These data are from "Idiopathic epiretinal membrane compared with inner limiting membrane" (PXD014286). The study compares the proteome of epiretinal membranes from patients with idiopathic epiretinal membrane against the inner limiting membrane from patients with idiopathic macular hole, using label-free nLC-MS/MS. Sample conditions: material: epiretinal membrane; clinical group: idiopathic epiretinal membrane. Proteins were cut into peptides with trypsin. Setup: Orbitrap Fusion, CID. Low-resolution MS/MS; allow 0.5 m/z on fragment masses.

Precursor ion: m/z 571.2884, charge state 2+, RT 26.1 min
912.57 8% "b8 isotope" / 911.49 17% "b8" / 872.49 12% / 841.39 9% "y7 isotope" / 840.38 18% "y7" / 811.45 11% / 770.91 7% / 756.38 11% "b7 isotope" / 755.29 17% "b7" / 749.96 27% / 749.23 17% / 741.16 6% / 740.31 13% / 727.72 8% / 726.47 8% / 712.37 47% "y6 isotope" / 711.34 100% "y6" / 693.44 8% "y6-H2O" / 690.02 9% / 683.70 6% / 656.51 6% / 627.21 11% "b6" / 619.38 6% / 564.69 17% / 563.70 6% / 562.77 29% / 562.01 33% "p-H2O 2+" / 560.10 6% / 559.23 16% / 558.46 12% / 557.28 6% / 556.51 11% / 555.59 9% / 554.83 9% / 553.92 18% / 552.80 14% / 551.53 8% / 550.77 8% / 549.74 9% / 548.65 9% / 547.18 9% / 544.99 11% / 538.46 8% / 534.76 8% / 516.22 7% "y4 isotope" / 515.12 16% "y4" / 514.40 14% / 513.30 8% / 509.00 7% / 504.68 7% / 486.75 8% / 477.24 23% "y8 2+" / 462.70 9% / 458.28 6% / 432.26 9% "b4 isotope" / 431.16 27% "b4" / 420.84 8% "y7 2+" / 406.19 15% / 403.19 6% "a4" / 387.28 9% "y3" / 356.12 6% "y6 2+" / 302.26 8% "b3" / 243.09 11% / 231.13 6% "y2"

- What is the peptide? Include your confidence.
  GMLEPVQRPD
Match probability: 0.99
Close rivals: none found

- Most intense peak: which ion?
  For m/z 711.34, the assignment is y6: the last 6 residues (PVQRPD), charge 1+.

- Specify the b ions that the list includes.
  b3, b4, b6, b7 and b8.

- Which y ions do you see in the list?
  y2, y3, y4, y6, y7 and y8.